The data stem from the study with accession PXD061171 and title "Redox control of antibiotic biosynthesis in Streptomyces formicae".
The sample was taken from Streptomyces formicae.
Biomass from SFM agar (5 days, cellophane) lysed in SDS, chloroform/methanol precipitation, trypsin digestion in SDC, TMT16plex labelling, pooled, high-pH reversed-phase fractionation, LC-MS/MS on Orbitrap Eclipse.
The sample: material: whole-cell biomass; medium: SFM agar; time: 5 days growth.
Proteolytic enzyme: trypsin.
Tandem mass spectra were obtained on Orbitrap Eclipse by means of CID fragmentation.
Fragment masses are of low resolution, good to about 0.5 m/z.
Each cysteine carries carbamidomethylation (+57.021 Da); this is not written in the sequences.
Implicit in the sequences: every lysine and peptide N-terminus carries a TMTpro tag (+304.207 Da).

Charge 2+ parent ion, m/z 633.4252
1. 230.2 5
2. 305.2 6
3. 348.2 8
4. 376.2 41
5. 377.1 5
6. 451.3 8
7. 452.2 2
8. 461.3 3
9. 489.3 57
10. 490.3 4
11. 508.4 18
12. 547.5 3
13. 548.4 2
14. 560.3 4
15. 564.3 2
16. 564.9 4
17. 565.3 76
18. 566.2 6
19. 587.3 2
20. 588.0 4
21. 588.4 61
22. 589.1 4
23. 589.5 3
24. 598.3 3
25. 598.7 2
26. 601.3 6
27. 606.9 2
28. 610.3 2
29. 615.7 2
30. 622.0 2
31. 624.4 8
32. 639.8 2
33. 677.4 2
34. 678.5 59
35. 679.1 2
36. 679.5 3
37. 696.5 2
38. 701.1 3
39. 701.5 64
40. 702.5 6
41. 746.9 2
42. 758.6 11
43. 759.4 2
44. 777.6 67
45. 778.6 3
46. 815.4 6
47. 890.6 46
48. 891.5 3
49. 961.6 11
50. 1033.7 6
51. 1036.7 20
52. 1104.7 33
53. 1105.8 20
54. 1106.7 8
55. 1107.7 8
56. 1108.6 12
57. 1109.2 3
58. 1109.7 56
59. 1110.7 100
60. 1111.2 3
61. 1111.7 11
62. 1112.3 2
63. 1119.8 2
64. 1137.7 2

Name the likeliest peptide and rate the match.
AIVIGGK
Assignment confidence: high

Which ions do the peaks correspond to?
348.2 a1, 376.2 b1, 377.1 b1 M+1, 451.3 y1, 452.2 y1 M+1, 461.3 a2, 489.3 b2, 508.4 y2, 565.3 y3, 566.2 y3 M+1, 588.4 b3, 678.5 y4, 701.5 b4, 702.5 b4 M+1, 758.6 b5, 777.6 y5, 778.6 y5 M+1, 815.4 b6, 890.6 y6, 891.5 y6 M+1